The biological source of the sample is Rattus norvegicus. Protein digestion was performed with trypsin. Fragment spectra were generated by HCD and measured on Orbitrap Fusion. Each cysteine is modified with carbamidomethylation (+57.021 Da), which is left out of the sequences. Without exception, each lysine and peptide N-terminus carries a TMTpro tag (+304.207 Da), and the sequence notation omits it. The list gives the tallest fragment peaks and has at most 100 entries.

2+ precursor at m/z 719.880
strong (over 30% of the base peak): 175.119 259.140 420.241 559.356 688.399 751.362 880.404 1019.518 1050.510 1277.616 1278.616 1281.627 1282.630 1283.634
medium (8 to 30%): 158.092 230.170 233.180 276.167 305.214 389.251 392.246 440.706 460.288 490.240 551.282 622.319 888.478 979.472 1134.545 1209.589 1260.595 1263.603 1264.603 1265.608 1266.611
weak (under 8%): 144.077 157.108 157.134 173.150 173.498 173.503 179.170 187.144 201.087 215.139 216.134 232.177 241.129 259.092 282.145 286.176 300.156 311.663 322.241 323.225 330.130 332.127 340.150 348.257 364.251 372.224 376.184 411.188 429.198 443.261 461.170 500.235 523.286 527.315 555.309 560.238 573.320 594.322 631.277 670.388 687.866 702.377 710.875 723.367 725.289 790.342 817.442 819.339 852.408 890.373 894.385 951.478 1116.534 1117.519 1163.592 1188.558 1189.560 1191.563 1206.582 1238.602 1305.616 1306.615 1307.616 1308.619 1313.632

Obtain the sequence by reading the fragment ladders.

Charge 2+ and m/z 719.880 put the neutral mass of the precursor at 1437.745 Da.

Start at 19.018 (water plus a proton) and follow the y series from the C-terminus:
y1 175.119: +156.101 = R
y2 276.167: +101.048 = T
y3 389.251: +113.084 = L/I
y4 460.288: +71.037 = A
y5 559.356: +99.068 = V
y6 688.399: +129.043 = E
y7 817.442: +129.043 = E
y8 888.478: +71.036 = A
y9 1019.518: +131.040 = M
How far from the last y ion to MH+? 419.23 = D with the terminal +304.21

The b ladder begins at 1.007 (a proton) and is read from the N-terminus:
b1 420.241: +419.234 = D with the terminal +304.21
b2 551.282: +131.041 = M
b3 622.319: +71.037 = A
b4 751.362: +129.043 = E
b5 880.404: +129.042 = E
b6 979.472: +99.068 = V
b7 1050.510: +71.038 = A
b8 1163.592: +113.082 = L/I
Remaining mass between the last b ion and MH+ - H2O: 257.15 = tentatively R + T, order unknown

The peptide matched here is DMAEEVAITR; its mass is calculated as 1437.746 Da. Caveat: nothing in these steps tells L from I.

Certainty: 0.99
Fragment ions: [(1019.518, "y9"), (175.119, "y1"), (880.404, "b5"), (559.356, "y5"), (420.241, "b1"), (688.399, "y6"), (751.362, "b4"), (1050.510, "b7"), (259.140, "y2-NH3"), (622.319, "b3"), (979.472, "b6"), (392.246, "a1"), (276.167, "y2"), (551.282, "b2"), (305.214, "tag ion"), (460.288, "y4"), (888.478, "y8"), (158.092, "y1-NH3"), (389.251, "y3"), (817.442, "y7"), (710.875, "precursor-H2O 2+"), (852.408, "a5"), (429.198, "internal-AEEV"), (461.170, "internal-MAEE"), (330.130, "internal-AEE"), (259.092, "internal-EE"), (372.224, "y3-NH3"), (215.139, "internal-IT"), (332.127, "internal-MAE"), (670.388, "y6-H2O"), (443.261, "y4-NH3"), (1163.592, "b8"), (201.087, "internal-AE"), (723.367, "a4"), (286.176, "internal-AIT"), (523.286, "a2"), (951.478, "a6"), (594.322, "a3"), (300.156, "internal-EVA"), (157.108, "y1-H2O"), (282.145, "internal-EVA-H2O"), (187.144, "internal-IT-CO")]